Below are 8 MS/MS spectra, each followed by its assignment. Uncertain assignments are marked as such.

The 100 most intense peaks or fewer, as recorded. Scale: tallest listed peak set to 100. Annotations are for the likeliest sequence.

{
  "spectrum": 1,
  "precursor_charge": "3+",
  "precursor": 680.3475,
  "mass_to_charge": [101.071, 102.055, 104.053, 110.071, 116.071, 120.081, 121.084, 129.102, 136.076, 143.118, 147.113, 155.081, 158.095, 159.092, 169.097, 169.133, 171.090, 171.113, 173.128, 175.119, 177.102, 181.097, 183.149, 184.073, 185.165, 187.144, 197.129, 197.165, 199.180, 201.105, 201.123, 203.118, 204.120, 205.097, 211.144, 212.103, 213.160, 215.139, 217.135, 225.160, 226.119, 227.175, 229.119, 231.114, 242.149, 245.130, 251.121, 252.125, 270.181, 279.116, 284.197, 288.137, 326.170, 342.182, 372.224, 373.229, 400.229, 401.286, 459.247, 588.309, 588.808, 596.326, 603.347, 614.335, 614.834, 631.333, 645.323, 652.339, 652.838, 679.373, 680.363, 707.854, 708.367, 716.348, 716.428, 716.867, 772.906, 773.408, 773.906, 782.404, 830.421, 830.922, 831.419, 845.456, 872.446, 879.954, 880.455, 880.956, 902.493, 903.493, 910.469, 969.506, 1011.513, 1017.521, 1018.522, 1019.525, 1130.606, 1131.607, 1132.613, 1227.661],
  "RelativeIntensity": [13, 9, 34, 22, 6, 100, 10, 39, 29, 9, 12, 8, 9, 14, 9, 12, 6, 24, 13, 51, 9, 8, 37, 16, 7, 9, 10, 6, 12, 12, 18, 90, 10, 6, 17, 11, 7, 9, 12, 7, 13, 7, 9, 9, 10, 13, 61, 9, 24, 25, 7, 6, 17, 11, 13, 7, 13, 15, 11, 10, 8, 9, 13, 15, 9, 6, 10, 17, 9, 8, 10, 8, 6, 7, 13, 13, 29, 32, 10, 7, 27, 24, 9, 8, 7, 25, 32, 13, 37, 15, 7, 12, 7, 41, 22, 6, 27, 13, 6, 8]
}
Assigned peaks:
ion	m/z
Imm-F	120.081
a2	251.121
y1	175.119
Imm-M	104.053
y13^2 isotope	773.408
y15^2 isotope	880.455
y13^2	772.906
y14^2	830.421
b2	279.116
y15^2	879.954
y14^2 isotope	830.922
y11^2	652.339
Imm-W	159.092
Imm-Q	101.071
y15^2 2nd isotope	880.956
y3	400.229
y10^2	588.309
y13^2 2nd isotope	773.906
Imm-F isotope	121.084
y1-NH3	158.095
y14^2 2nd isotope	831.419
y11^2 isotope	652.838
a2 isotope	252.125
y5-NH3	596.326
y12-NH3^2	707.854
y10^2 isotope	588.808
y8-NH3	910.469
y9-NH3	1011.513
y6-NH3	782.404
b6-H2O	716.348
Candidates, best first:
#1 FMVDLQQFTGAWGRPQR isolated at M+2, probability 99%
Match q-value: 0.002 | Protein's organism: Neurospora crassa | Observed mass: 2038.021 Da (M+2 peak)

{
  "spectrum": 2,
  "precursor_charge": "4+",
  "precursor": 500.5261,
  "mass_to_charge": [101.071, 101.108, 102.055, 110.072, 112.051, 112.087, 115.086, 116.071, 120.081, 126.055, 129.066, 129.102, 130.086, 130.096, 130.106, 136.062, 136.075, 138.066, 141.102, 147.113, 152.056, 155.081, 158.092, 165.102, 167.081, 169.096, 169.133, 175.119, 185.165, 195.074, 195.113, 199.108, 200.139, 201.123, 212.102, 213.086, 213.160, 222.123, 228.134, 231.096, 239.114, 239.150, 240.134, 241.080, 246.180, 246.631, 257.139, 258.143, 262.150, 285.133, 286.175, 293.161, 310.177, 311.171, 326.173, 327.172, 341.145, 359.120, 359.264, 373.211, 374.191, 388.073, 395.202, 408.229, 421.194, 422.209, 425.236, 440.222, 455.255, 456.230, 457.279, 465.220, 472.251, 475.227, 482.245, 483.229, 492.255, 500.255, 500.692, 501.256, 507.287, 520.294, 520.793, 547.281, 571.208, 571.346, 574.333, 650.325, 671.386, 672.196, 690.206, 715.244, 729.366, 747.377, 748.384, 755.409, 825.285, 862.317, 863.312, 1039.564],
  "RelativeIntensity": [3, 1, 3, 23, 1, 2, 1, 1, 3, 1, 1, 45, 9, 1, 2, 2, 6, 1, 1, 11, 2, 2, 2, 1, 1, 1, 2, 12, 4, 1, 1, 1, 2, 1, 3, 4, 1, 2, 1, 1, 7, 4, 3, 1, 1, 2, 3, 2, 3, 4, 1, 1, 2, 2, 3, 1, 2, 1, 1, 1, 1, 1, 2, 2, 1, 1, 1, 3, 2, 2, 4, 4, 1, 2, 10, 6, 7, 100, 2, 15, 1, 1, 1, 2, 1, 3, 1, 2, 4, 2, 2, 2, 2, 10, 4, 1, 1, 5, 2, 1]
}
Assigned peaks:
ion	m/z
y1	175.119
y7	747.377
y4	492.255
Imm-Y	136.075
b2-H2O	239.150
y7 isotope	748.384
a1	101.071
b2-NH3	240.134
Imm-E	102.055
y3	395.202
y4^2	246.631
y6	650.325
b3-NH3	311.171
y1-NH3	158.092
y7-H2O	729.366
Imm-R-NH3	112.087
y4-NH3	475.227
b5-NH3	507.287
y7^2	374.191
Imm-K	101.108
int(EDN)	359.120
Candidates, best first:
#1 QKAPVKEDNIKPGTPGYR isolated at M+1, probability 90%
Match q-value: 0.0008 | Protein's organism: Neurospora crassa | Observed mass: 1998.075 Da (M+1 peak)

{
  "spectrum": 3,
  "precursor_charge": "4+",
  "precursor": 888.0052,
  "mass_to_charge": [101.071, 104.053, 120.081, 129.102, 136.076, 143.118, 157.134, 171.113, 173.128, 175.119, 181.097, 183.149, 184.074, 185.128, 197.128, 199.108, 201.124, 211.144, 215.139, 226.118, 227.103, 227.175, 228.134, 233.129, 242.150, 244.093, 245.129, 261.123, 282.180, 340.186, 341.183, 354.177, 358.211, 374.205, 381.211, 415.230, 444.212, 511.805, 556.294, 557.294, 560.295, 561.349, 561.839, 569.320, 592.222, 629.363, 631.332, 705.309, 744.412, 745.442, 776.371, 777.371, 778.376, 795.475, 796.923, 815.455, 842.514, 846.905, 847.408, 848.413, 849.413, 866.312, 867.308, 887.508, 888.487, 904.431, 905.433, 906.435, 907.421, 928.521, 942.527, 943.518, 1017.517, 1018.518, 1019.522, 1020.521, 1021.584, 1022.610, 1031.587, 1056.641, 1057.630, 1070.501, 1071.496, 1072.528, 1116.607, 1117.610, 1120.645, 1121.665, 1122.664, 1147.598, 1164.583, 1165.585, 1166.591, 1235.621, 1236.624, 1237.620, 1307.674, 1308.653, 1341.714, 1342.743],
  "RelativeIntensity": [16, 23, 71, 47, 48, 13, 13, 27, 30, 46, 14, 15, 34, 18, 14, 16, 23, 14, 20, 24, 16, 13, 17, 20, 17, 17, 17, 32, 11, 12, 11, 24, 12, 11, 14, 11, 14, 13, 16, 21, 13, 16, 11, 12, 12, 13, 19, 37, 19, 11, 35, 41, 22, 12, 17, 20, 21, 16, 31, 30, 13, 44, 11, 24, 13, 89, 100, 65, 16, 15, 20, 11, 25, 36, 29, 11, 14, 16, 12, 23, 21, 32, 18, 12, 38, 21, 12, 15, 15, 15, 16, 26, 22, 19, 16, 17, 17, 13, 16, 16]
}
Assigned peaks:
ion	m/z
Imm-F	120.081
y1	175.119
parent^4	887.508
b9	942.527
y7	815.455
y6	744.412
y5	631.332
y13	1341.714
Imm-Q	101.071
y8	928.521
b10-H2O	1021.584
y4	560.295
b6-H2O	569.320
Candidates, best first:
#1 TALTSLQNLPIPTISAISSIALGGGLELALATHFR isolated at M+2, probability 85%
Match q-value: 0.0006 | Protein's organism: Neurospora crassa | Observed mass: 3547.992 Da (M+2 peak)

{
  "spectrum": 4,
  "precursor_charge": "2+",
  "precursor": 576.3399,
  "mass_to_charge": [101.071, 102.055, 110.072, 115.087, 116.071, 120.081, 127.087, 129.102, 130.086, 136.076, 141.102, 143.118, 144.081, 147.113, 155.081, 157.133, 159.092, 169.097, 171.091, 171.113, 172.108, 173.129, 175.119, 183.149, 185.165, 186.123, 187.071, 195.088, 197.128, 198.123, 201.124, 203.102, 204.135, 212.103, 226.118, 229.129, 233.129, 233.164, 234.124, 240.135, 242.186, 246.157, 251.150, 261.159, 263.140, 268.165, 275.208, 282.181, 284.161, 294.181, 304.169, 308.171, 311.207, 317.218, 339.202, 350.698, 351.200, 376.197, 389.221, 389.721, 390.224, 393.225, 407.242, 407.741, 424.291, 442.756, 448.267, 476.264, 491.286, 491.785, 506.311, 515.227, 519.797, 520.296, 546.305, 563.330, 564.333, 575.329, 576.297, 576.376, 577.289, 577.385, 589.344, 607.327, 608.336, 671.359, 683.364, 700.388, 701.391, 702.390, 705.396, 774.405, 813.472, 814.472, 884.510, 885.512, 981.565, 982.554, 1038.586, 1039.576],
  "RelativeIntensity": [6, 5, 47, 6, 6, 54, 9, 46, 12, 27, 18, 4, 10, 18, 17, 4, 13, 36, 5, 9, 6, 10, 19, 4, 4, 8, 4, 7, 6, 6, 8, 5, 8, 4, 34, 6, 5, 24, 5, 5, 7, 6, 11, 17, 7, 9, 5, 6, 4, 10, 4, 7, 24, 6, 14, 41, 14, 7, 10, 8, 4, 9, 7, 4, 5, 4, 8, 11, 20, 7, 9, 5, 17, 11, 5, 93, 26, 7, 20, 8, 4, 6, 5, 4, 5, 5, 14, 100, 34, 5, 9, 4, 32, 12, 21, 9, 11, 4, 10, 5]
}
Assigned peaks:
ion	m/z
y6	700.388
y5	563.330
Imm-F	120.081
Imm-H	110.072
y6^2	350.698
int(PA)	169.097
int(GPA)	226.118
y6 isotope	701.391
y7	813.472
y5 isotope	564.333
int(LF-CO)	233.164
a4	311.207
y8	884.510
y9^2	491.286
int(PA-CO)	141.102
int(GP)	155.081
int(LF)	261.159
y10^2	519.797
y6^2 isotope	351.200
y6-NH3	683.364
b4	339.202
y7 isotope	814.472
int(PALHG)	476.264
y10^2 isotope	520.296
int(LH)	251.150
y9	981.565
y10	1038.586
int(GP-CO)	127.087
y8 isotope	885.512
b3	268.165
b2	171.113
y3	393.225
y4	506.311
int(HG)	195.088
y7^2	407.242
int(LHG)	308.171
y9^2 isotope	491.785
y3-NH3	376.197
int(PAL)	282.181
y2	246.157
y2-NH3	229.129
y1-NH3	172.108
y5-NH3	546.305
y6 2nd isotope	702.390
b6	589.344
y8^2	442.756
a2	143.118
y7^2 isotope	407.741
Candidates, best first:
#1 IGPALHGLFGR(+14.02), probability 45%
Observed mass: 1150.665 Da

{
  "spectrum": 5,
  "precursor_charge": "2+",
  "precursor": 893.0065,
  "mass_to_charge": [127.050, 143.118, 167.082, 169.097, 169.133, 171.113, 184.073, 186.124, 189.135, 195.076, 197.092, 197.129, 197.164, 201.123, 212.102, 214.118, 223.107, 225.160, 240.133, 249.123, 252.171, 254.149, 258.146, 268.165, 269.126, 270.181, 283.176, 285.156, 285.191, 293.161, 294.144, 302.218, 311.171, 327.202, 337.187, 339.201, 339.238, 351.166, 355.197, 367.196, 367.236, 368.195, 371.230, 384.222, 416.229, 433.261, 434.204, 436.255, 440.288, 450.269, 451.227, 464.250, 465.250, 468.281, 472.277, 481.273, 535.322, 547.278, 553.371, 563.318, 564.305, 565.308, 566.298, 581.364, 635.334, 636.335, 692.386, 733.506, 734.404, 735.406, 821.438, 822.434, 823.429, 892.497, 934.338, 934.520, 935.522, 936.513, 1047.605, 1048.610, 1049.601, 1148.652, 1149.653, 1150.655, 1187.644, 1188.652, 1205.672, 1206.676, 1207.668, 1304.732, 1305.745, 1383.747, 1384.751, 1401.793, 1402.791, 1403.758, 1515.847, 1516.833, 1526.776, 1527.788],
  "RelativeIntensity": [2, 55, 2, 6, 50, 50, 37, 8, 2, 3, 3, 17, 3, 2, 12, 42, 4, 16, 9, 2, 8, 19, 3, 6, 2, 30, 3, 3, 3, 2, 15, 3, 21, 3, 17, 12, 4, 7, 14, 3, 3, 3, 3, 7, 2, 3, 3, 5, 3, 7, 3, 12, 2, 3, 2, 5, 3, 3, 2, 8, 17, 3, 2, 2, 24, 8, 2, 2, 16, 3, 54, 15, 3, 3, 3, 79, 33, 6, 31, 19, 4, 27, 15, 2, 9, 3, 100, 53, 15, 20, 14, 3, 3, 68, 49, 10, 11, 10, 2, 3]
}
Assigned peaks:
ion	m/z
y11	1205.672
y8	934.520
y13	1401.793
a2	143.118
y7	821.438
y11 isotope	1206.676
b2	171.113
int(PV-CO)	169.133
y13 isotope	1402.791
int(VN)	214.118
y8 isotope	935.522
y9	1047.605
b3	270.181
y10	1148.652
y5	635.334
int(VNP)	311.171
y12	1304.732
int(PVG)	254.149
y9 isotope	1048.610
y4	564.305
int(PV)	197.129
y6	734.404
y7 isotope	822.434
y10 isotope	1149.653
y12 isotope	1305.745
int(PVGT)	355.197
b5-NH3	464.250
int(NP)	212.102
y14	1515.847
int(VGT-H2O)	240.133
int(VN-CO)	186.124
b6-NH3	563.318
b3-H2O	252.171
y5 isotope	636.335
b4	384.222
b5	481.273
y6 isotope	735.406
y2-NH3	285.191
y4 isotope	565.308
int(PVGTI)	468.281
y13-NH3	1384.751
y3	433.261
int(NPVG)	368.195
int(IVN)	327.202
int(VGT)	258.146
y4-NH3	547.278
y2	302.218
int(VGTI)	371.230
b4-NH3	367.196
y1	189.135
y3-NH3	416.229
int(PVGTIL)	581.364
y13-H2O^2	692.386
int(LS)	201.123
y10 2nd isotope	1150.655
b5-NH3 isotope	465.250
Candidates, best first:
#1 GIVNPVGTILSVAMMLR(+14.02), probability 90%
Error: -3.8 ppm | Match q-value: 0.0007 | Protein's organism: Neurospora crassa | Observed mass: 1783.998 Da

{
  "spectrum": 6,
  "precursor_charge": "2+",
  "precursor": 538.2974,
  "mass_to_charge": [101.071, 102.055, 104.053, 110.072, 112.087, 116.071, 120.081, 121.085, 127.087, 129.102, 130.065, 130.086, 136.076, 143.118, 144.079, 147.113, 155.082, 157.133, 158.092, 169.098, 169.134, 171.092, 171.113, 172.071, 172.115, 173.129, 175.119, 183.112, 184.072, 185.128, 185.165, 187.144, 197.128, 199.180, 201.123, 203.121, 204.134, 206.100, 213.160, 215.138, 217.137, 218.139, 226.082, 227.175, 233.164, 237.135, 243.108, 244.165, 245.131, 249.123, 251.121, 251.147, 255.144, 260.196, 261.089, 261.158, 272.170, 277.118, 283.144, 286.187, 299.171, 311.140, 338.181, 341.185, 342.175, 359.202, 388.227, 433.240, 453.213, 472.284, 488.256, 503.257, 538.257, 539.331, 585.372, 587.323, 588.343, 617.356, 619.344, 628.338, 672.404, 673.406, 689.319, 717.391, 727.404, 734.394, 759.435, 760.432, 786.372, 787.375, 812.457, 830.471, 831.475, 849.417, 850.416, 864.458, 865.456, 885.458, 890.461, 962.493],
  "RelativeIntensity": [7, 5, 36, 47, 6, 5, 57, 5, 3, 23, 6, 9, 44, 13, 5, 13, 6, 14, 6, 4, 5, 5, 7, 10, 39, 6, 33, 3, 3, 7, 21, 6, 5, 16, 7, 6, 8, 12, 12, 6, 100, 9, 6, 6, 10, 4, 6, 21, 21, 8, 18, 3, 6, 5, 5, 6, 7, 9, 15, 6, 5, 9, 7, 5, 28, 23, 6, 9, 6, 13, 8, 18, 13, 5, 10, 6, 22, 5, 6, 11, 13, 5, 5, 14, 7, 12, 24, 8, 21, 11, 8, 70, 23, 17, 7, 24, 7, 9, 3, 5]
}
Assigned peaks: no assignments
Candidates, best first: no reliable match
Observed mass: 1074.580 Da

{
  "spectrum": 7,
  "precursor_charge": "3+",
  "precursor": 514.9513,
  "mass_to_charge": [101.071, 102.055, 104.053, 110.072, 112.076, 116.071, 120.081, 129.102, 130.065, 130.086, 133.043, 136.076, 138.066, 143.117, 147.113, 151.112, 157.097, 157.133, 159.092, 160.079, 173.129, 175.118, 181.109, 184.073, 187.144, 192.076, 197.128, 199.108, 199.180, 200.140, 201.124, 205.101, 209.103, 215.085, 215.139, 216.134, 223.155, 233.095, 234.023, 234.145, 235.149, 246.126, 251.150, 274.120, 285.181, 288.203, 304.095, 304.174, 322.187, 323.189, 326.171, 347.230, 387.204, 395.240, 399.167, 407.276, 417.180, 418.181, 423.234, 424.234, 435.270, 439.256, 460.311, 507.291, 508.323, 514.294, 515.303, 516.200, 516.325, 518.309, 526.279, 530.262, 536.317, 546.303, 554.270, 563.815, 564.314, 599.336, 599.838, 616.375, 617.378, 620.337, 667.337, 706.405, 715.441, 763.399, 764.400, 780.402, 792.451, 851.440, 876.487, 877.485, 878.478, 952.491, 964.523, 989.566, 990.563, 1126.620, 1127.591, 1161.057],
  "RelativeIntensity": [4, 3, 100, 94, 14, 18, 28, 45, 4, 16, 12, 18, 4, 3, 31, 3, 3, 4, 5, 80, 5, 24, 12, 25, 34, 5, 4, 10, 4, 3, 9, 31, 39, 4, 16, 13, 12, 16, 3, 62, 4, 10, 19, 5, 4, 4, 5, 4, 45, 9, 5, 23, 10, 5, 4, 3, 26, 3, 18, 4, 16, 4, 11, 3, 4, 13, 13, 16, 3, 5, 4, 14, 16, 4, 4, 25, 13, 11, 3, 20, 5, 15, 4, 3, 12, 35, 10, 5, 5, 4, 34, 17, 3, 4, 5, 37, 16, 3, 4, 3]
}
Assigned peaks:
ion	m/z
Imm-M	104.053
Imm-H	110.072
y2	234.145
y1-H2O	129.102
int(IAH)	322.187
int(AH)	209.103
y8	989.566
y6	763.399
int(TI-CO)	187.144
y7	876.487
a2	205.101
y1	147.113
int(IE(+14.02)C(+57.02))	417.180
y9^2	563.815
y3	347.230
int(HL)	251.150
int(TIAH)	423.234
y7 isotope	877.485
int(IAHL)	435.270
b2	233.095
int(TI)	215.139
y1-NH3	130.086
y8 isotope	990.563
y5	620.337
int(LIE(+14.02)C(+57.02))	530.262
y2-H2O	216.134
y9^2 isotope	564.314
int(HL-CO)	223.155
int(AH-CO)	181.109
Imm-C(cam)	133.043
y4	460.311
y10^2	599.336
y6 isotope	764.400
int(C(+57.02)L-CO)	246.126
int(C(+57.02)LL)	387.204
int(IAH) isotope	323.189
int(LS)	201.124
int(E(+14.02)C(+57.02))	304.095
int(LS-CO)	173.129
int(C(+57.02)L)	274.120
a5	526.279
int(TI-H2O)	197.128
b2-H2O	215.085
y2 isotope	235.149
int(IE(+14.02)C(+57.02)-H2O)	399.167
int(TIAH) isotope	424.234
b5	554.270
y12^2	706.405
y10^2 isotope	599.838
int(IE(+14.02)C(+57.02)) isotope	418.181
int(HLIE(+14.02))	507.291
y9	1126.620
Candidates, best first:
#1 MTIAHLIE(+14.02)C(+57.02)LLSK, probability 90%
Error: +0.7 ppm | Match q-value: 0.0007 | Protein's organism: Neurospora crassa | Observed mass: 1541.832 Da

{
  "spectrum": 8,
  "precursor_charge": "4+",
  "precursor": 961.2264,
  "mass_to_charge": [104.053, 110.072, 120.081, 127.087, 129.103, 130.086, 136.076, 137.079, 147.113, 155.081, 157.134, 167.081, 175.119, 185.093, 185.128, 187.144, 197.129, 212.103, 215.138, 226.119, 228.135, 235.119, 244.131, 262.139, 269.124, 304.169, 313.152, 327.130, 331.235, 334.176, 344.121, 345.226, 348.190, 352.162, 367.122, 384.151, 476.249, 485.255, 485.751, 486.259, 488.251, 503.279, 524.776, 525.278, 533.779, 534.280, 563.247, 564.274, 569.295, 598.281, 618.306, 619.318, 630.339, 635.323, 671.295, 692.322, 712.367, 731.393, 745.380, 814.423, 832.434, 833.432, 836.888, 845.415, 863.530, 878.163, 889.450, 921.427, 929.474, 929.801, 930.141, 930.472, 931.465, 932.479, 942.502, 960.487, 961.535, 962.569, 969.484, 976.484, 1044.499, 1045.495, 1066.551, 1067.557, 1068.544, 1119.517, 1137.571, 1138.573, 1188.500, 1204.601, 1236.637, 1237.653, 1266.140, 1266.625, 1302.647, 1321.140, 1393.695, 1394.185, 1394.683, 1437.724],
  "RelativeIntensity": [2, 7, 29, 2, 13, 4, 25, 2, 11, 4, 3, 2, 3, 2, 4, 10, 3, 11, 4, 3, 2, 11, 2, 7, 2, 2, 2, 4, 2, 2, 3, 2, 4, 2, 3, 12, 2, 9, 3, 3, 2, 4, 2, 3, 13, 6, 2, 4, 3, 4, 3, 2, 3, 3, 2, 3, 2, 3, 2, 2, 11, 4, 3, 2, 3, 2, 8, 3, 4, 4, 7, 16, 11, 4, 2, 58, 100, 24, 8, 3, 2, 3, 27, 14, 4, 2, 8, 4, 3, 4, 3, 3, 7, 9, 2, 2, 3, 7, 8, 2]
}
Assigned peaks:
ion	m/z
Imm-F	120.081
y9	1066.551
y27^3 3rd isotope	930.472
y9 isotope	1067.557
y9^2	533.779
y1-H2O	129.103
int(GPND)	384.151
y7	832.434
int(PH)	235.119
int(PN)	212.103
y1	147.113
a2	187.144
y8^2	485.255
y10	1137.571
y27^2 2nd isotope	1394.683
y8	969.484
Imm-H	110.072
y27^2 isotope	1394.185
y24^2	1266.140
y27^3 2nd isotope	930.141
y2	262.139
y9^2 isotope	534.280
y4	503.279
b2	215.138
b6	598.281
int(GP)	155.081
y27^3 isotope	929.801
y7 isotope	833.432
int(PHTID)	564.274
y27^3	929.474
int(PND)	327.130
y10 isotope	1138.573
y1-NH3	130.086
y6	731.393
y5	618.306
y11	1236.637
y9-H2O^2 isotope	525.278
b2-H2O	197.129
y27^2	1393.695
y10^2	569.295
int(GP-CO)	127.087
y13-NH3^2	712.367
int(GPN)	269.124
y8-H2O^2	476.249
y7-H2O	814.423
y9-H2O^2	524.776
int(SP)	185.093
y2-H2O	244.131
int(SP-H2O)	167.081
Candidates, best first:
#1 TLGPNDGPNTSPSAPAPRPDPTTASGFVAPHTIDQLDK isolated at M+2, probability 70%
#2 TLGPNDGPN(+0.98)TSPSAPAPRPDPTTASGFVAPHTIDQLDK isolated at M+1, probability 15%
A deamidated peptide is hard to tell from a heavier isotope of the unmodified one.
Protein's organism: Neurospora crassa | Observed mass: 3840.876 Da (M+2 peak)

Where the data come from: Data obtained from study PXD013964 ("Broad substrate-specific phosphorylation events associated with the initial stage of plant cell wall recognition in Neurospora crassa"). Source species: Neurospora crassa. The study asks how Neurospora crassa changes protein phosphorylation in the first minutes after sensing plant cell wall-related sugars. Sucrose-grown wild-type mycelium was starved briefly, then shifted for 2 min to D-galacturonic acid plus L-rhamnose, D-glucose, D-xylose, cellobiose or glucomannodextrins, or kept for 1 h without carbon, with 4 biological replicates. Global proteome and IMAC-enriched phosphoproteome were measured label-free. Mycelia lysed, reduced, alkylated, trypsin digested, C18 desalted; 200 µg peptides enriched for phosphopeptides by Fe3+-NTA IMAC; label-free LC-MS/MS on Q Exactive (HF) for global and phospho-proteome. Experimental condition: strain: FGSC 2489; genotype: wild type; medium: Vogel's salts, pre-grown on 2% sucrose; treatment: glucomannodextrins; dose: 2 mM; time: 2 minute. The enzyme used for digestion was trypsin.